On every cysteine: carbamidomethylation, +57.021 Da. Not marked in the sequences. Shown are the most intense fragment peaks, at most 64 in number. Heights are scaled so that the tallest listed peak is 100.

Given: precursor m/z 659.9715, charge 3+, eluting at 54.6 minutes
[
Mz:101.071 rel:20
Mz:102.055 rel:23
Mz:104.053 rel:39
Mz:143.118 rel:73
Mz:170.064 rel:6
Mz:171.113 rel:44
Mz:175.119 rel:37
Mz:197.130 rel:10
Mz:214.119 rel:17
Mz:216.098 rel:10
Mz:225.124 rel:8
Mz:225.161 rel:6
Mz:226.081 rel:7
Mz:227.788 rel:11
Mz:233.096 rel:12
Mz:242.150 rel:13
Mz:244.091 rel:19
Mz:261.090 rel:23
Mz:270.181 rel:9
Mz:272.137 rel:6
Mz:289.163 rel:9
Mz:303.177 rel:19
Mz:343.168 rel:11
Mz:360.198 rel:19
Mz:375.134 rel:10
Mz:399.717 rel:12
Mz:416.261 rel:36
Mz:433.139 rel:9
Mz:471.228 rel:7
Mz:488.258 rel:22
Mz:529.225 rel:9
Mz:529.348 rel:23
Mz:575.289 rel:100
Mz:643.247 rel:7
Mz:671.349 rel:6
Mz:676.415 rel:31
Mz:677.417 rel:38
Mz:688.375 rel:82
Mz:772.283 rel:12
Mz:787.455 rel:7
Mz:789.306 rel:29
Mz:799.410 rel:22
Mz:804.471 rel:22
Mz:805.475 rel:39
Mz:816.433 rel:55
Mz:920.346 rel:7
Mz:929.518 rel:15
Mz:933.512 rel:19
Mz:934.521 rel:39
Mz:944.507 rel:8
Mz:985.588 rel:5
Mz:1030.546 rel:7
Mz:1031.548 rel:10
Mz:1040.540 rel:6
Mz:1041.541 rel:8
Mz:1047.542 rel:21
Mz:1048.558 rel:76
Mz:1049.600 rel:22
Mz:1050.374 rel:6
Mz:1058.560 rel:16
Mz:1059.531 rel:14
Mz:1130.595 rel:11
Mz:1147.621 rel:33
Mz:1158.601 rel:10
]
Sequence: MEGDLNEMEIQLSQANR
Probability: 99%
Modifications: none
Calculated mass: 1976.8932 Da
Error: -0.3 ppm
Cleavages seen: 12 of 16
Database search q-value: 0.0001
Measured neutral mass: 1976.893 Da
Identified fragments: 175.119 is y1, 289.163 is y2, 360.198 is y3, 488.258 is y4, 575.289 is y5, 688.375 is y6, 816.433 is y7, 929.518 is y8, 1058.560 is y9, 261.090 is b2, 433.139 is b4, 789.306 is b7, 920.346 is b8, 272.137 is y2-NH3, 471.228 is y4-NH3, 671.349 is y6-NH3, 799.410 is y7-NH3, 399.717 is y7-H2O^2+, 1040.540 is y9-H2O, 1041.541 is y9-NH3, 772.283 is b7-NH3, 233.096 is a2, 216.098 is int SQ, 226.081 is int NE-H2O, 242.150 is int IQ, 244.091 is int NE, 375.134 is int NEM, 101.071 is imm. Q, 102.055 is imm. E, 104.053 is imm. M
Likely co-fragmented peptide: GIVNEQFLLQR [z=2] - 171.113 is b2, 270.181 is b3, 303.177 is y2, 416.261 is y3, 529.348 is y4, 676.415 is y5, 804.471 is y6, 933.512 is y7

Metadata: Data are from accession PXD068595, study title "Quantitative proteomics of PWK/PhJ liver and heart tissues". Sample: Mus musculus. Recorded for this sample: strain: PWK/PhJ; material: heart. Proteins were cut into peptides with trypsin. The instrument was Orbitrap Exploris 480, and the fragmentation method was HCD.